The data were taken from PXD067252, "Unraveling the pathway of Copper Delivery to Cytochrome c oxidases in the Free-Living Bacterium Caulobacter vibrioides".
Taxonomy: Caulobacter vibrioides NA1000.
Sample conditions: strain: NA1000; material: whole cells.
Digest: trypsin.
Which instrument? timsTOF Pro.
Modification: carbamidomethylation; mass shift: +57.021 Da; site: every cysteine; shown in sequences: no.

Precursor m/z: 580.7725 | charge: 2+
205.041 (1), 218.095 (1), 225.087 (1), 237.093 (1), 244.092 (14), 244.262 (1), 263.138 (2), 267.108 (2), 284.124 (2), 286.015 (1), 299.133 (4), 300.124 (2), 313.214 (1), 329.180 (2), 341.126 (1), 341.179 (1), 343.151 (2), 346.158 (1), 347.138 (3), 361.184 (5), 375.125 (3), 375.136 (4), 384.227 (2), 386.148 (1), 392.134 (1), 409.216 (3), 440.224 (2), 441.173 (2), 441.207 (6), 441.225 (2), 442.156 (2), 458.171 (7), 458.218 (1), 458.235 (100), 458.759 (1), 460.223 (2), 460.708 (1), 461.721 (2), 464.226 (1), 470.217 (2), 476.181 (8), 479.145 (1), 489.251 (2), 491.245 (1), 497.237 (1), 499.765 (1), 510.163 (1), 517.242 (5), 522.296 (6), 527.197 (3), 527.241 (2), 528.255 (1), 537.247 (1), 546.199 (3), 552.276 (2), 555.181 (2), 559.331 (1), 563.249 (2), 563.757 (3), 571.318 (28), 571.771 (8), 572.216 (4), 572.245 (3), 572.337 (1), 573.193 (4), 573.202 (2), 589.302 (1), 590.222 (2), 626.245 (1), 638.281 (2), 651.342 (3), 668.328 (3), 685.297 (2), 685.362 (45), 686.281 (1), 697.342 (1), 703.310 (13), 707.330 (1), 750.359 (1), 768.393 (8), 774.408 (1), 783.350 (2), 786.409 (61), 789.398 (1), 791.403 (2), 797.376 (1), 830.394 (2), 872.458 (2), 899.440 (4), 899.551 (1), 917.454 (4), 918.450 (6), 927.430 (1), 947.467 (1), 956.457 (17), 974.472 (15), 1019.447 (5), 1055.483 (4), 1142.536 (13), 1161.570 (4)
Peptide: DAGMTNLPADR
Probability correct: 0.99
Elemental formula: C46H77N15O18S | Mass error: +1.1 ppm | Backbone bonds with an ion: 7 of 10 | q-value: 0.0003 | Source protein: Arginine N-succinyltransferase, beta chain (CCNA_00617, A0A0H3C7E0) | Residues: 36-46 | Species: Caulobacter vibrioides | Neutral mass: 1159.530 Da | Peptide ends: one end was not made by the enzyme
Ions assigned: {"b3": 244.092, "internal PAD": 284.124, "internal TNL": 329.180, "a4": 347.138, "y3": 361.184, "b4": 375.136, "y4-18": 440.224, "y4-17": 441.207, "b5-18": 458.171, "y4": 458.235, "internal MTNL": 460.223, "b5": 476.181, "y5": 571.318, "parent-18^2": 571.771, "b6-18": 572.216, "b6-17": 573.193, "b6": 590.222, "b7-18": 685.297, "y6": 685.362, "b7-17": 686.281, "b7": 703.310, "y7-18": 768.393, "y7": 786.409, "y8-18": 899.440, "y8": 917.454, "y9-18": 956.457, "y9": 974.472}